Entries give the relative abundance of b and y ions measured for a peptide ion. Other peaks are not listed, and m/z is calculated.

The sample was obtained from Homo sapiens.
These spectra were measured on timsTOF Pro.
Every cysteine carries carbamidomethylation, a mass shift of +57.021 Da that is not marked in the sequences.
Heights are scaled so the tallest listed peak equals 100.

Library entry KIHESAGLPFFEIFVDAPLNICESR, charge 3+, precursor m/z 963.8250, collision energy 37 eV
262.151 | 28 = y2
379.245 | 16 = b3
418.735 | 55 = b8++
494.748 | 48 = y8++
508.288 | 24 = b4
530.266 | 49 = y9++
540.795 | 39 = b10++
551.224 | 44 = y4
595.320 | 43 = b5
614.330 | 26 = b11++
637.314 | 67 = y11++
664.308 | 36 = y5
666.357 | 31 = b6
678.851 | 34 = b12++
710.848 | 40 = y12++
723.378 | 42 = b7
735.393 | 48 = b13++
767.390 | 9 = y13++
778.351 | 20 = y6
808.927 | 73 = b14++
836.462 | 24 = b8
858.461 | 100 = b15++
891.435 | 21 = y7
915.975 | 74 = b16++
933.515 | 55 = b9
951.493 | 90 = b17++
988.488 | 62 = y8
1000.020 | 34 = b18++
1059.525 | 16 = y9
1080.584 | 41 = b10
1113.583 | 27 = b20++
1170.125 | 48 = b21++
1174.552 | 46 = y10
1191.594 | 21 = y21++
1227.652 | 32 = b11
1273.620 | 44 = y11
1314.662 | 31 = b23++
1356.695 | 23 = b12
1420.689 | 19 = y12
1533.773 | 14 = y13

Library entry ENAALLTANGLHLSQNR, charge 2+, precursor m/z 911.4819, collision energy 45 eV
315.130 | 37 = b3
386.167 | 39 = b4
499.251 | 53 = b5
504.252 | 100 = y4
612.335 | 28 = b6
617.337 | 43 = y5
754.395 | 31 = y6
924.501 | 32 = y8
1038.544 | 31 = y9
1109.581 | 23 = y10
1210.629 | 36 = y11
1323.713 | 37 = y12
1405.743 | 37 = b14

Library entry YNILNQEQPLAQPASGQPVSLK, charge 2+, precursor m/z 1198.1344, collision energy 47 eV
278.114 | 20 = b2
347.229 | 38 = y3
391.198 | 55 = b3
446.297 | 28 = y4
504.282 | 21 = b4
543.350 | 100 = y5
618.325 | 42 = b5
671.409 | 57 = y6
728.430 | 39 = y7
746.383 | 34 = b6
815.462 | 33 = y8
875.426 | 42 = b7
886.499 | 16 = y9
983.552 | 97 = y10
1003.484 | 39 = b8
1111.611 | 37 = y11
1182.648 | 25 = y12
1213.621 | 7 = b10
1284.658 | 52 = b11
1295.732 | 6 = y13
1392.785 | 24 = y14
1412.717 | 19 = b12
1520.843 | 10 = y15
1580.807 | 3 = b14
1649.886 | 11 = y16

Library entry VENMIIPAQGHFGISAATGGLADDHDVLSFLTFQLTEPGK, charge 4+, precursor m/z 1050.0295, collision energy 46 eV
301.187 | 53 = y3
343.161 | 100 = b3
430.230 | 47 = y4
474.202 | 33 = b4
587.286 | 33 = b5
644.361 | 29 = y6
700.370 | 35 = b6
772.420 | 21 = y7
919.488 | 41 = y8
1133.620 | 59 = y10

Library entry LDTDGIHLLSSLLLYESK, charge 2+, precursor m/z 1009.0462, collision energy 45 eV
234.145 | 63 = y2
363.187 | 84 = y3
502.214 | 79 = b5
526.251 | 100 = y4
615.298 | 54 = b6
639.335 | 94 = y5
752.357 | 71 = b7
752.419 | 90 = y6
865.441 | 44 = b8
865.503 | 50 = y7
978.525 | 52 = b9
1039.567 | 37 = y9
1152.651 | 69 = y10
1378.758 | 73 = b13

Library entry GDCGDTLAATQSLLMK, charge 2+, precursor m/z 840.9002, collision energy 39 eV
333.086 | 90 = b3
391.237 | 85 = y3
504.321 | 47 = y4
505.135 | 53 = b5
606.182 | 19 = b6
719.266 | 65 = b7
719.412 | 100 = y6
790.304 | 44 = b8
820.460 | 40 = y7
891.497 | 40 = y8
962.534 | 91 = y9
1075.618 | 67 = y10
1176.666 | 44 = y11
1290.563 | 41 = b13
1291.693 | 45 = y12

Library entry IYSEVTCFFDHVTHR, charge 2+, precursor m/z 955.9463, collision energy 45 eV
312.178 | 70 = y2
413.226 | 39 = y3
493.229 | 75 = b4
512.294 | 67 = y4
649.353 | 86 = y5
693.345 | 84 = b6
764.380 | 70 = y6
911.448 | 100 = y7
1058.517 | 62 = y8
1218.547 | 74 = y9
1319.595 | 77 = y10
1418.663 | 63 = y11